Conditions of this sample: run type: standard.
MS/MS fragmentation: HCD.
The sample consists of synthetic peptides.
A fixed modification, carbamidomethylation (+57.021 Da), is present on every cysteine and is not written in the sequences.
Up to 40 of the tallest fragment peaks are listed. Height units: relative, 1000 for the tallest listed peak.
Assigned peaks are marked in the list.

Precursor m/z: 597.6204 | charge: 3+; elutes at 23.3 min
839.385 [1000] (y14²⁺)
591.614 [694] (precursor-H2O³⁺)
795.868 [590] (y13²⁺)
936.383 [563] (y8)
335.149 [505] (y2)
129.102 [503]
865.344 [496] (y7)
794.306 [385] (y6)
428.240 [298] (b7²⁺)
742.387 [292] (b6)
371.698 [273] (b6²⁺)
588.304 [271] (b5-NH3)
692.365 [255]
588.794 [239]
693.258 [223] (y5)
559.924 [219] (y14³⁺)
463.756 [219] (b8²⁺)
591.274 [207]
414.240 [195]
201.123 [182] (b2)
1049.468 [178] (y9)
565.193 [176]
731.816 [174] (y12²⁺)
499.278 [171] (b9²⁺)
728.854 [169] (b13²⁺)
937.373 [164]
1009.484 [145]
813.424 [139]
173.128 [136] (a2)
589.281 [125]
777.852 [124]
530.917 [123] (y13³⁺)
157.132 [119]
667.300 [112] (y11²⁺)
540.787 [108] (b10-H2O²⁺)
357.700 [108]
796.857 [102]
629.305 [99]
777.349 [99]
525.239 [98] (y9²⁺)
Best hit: ISKEFHLAATQDDCR
Reliability: 99%
Next best: nothing close
Chemical formula: C75H119N23O26S; Theoretical neutral mass: 1789.8417 Da; Error: -1.3 ppm